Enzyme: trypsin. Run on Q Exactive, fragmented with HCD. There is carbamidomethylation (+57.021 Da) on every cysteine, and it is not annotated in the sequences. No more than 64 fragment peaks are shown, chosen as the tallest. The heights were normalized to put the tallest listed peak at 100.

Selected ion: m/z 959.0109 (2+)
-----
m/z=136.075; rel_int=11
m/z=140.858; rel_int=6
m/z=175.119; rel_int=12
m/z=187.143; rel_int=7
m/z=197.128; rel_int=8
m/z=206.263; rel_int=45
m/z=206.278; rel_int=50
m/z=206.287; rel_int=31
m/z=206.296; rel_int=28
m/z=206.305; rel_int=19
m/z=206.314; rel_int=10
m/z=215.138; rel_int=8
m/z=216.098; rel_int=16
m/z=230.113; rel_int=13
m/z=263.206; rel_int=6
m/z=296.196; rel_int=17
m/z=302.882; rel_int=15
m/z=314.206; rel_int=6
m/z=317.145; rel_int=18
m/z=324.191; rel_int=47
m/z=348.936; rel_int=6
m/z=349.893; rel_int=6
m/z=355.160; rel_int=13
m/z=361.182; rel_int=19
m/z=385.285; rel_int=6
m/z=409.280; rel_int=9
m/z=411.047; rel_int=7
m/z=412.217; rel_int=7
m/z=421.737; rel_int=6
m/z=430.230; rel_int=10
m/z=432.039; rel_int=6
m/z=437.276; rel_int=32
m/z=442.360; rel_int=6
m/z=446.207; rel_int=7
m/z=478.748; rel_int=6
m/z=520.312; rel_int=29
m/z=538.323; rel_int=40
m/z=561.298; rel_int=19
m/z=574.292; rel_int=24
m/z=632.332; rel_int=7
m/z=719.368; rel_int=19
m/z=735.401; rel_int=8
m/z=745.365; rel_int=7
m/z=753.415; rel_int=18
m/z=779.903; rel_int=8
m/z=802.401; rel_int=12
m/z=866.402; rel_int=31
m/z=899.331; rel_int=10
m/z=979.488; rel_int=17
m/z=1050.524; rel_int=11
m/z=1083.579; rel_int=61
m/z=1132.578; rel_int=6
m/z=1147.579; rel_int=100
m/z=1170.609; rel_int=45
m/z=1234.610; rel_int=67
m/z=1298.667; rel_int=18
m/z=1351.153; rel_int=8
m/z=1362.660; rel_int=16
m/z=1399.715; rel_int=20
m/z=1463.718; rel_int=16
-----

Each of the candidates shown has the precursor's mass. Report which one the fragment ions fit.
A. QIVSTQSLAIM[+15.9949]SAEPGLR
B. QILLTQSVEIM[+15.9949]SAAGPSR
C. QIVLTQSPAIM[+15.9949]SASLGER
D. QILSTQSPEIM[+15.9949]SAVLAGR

C, which is QIVLTQSPAIM[+15.9949]SASLGER. Totals of matched b and y ions: 1 for A, 1 for B, 13 for C and 1 for D.

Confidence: 0.99
Marked peaks: 175.119 = y1, 361.182 = y3, 561.298 = y5, 632.332 = y6, 719.368 = y7, 866.402 = y8, 979.488 = y9, 1050.524 = y10, 1147.579 = y11, 574.292 = y11 2+, 1234.610 = y12, 1362.660 = y13, 1463.718 = y14, 802.401 = y8-CH4SO, 1083.579 = y11-CH4SO, 1170.609 = y12-CH4SO, 1298.667 = y13-CH4SO, 1399.715 = y14-CH4SO, 779.903 = y15-H2O 2+, 324.191 = b3-NH3, 437.276 = b4-NH3, 538.323 = b5-NH3, 753.415 = b7-NH3, 187.143 = internal-LT-CO, 197.128 = internal-LT-H2O, 215.138 = internal-LT, 216.098 = internal-QS, 230.113 = internal-TQ, 296.196 = internal-VLT-H2O, 314.206 = internal-VLT, 317.145 = internal-TQS, 430.230 = internal-LTQS